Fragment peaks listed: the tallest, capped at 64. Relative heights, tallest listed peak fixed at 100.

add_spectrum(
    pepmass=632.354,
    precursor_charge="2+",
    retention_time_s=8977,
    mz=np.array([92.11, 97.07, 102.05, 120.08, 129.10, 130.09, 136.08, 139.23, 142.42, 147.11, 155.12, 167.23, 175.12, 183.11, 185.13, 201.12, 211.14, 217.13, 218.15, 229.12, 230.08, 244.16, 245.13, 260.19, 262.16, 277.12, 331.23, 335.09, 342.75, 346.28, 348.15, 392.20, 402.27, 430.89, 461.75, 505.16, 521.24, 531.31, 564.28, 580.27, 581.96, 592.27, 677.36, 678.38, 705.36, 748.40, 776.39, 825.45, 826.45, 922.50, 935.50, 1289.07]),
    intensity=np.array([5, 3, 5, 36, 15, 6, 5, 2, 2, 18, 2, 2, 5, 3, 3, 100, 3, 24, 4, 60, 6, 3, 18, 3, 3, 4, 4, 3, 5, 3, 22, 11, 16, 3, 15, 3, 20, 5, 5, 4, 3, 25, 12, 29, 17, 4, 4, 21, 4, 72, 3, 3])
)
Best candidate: DLIPFFEALAK
Assignment confidence: 99%
Mods: none
Molecular formula: C62H94N12O16
Monoisotopic mass: 1262.6911 Da
Bonds covered: 9 of 10
From protein: protein-serine/threonine phosphatase (MEDL_37847, A0A8S3SSZ2)
Peak identities: 147.11: y(1)+, 218.15: y(2)+, 331.23: y(3)+, 402.27: y(4)+, 531.31: y(5)+, 678.38: y(6)+, 825.45: y(7)+, 922.50: y(8)+, 461.75: y(8)++, 229.12: b(2)+, 129.10: y(1)-H2O+, 130.09: y(1)-NH3+, 201.12: a(2)+, 185.13: int. AL, 211.14: int. IP, 217.13: int. PF-CO, 245.13: int. PF, 277.12: int. FE, 348.15: int. FEA, 392.20: int. PFF, 521.24: int. PFFE, 592.27: int. PFFEA, 705.36: int. PFFEAL, 102.05: immonium E, 120.08: immonium F

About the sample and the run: Material from Mytilus edulis was analysed. Sample conditions: material: digestive gland mitochondria; extract: phosphoprotein enrichment; treatment: hypoxia-reoxygenation (10 min anoxia, 15 min reoxygenation). Enzymatic digestion was performed using trypsin. The peptides were measured on Q Exactive.